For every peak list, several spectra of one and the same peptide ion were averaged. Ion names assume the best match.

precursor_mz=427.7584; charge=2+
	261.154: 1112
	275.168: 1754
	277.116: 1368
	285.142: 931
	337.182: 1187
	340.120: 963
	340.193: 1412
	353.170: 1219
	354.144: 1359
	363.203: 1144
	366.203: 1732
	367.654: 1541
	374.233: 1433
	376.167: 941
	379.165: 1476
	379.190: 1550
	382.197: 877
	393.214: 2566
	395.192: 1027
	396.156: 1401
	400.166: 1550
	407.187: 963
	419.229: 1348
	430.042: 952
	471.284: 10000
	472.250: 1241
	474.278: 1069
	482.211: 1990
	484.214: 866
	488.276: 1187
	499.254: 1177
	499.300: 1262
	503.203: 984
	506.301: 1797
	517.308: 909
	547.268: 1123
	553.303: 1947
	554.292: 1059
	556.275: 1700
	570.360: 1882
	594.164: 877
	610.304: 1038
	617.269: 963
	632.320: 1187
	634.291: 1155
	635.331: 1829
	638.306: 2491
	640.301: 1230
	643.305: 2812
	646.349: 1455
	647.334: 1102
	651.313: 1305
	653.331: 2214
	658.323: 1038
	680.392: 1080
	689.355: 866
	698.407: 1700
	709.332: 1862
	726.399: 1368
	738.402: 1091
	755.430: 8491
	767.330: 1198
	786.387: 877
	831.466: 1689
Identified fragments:
- y2+, 275.168
- y3+, 374.233
- y4+, 471.284
- y5+, 570.360
- y6+, 698.407
- y7+, 755.430
- y7-NH3+, 738.402
- b4-H2O+, 366.203
- int(GQVP), 382.197
Sequence: VGQVPVQK, 99%
PTMs: none | Calculated mass: 853.5022 Da | Order not shown by the fragments: Q7-K8

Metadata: In terms of species, the sample is from Zea mays. Peptides were fragmented with CID.